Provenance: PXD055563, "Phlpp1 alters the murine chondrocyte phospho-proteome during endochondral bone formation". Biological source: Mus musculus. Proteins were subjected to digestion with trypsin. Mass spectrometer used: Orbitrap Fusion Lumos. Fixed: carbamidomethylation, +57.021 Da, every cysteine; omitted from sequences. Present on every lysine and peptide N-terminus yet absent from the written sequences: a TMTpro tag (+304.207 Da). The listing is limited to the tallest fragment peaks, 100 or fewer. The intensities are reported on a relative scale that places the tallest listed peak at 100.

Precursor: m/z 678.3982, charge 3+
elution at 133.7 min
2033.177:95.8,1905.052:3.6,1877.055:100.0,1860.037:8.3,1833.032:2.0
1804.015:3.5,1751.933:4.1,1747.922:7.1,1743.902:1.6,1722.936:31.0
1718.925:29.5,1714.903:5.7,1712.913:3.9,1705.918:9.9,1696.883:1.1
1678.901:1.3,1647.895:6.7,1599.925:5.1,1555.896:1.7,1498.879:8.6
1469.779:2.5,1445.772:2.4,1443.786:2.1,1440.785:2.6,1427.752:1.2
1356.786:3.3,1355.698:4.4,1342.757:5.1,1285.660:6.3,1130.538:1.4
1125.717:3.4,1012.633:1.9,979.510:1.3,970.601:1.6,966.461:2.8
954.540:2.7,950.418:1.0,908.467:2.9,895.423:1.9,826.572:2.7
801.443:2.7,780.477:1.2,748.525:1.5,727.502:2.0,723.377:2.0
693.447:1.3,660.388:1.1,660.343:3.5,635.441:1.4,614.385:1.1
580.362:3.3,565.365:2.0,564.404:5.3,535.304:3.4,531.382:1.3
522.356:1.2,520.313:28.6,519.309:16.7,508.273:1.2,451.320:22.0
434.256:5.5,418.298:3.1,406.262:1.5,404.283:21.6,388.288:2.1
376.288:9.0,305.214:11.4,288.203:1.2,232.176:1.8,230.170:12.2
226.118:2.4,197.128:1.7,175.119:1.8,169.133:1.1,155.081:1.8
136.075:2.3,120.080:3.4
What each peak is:
* 451.32 = y1 +K
* 564.40 = y2 +L
* 748.53 = y4 +AL
* 1012.63 = y6 +IE[Cation:Na]
* 1125.72 = y7 +L
* 1498.88 = y10 +PFE
* 1599.93 = y11 +T
* 434.26 = b1 +E
* 535.30 = b2 +T
* 908.47 = b5 +PFE
* 1285.66 = b8 +LIE[Cation:Na]
* 1469.78 = b10 +AL
* 406.26 = a1
* 2033.18 = prec
* 120.08 = F immonium
* 305.21 = whole tag
Proposed peptide: ETPFELIEALLK with a sodium ion in place of a proton (+21.982 Da) (unlocalised)
Probability correct: 40%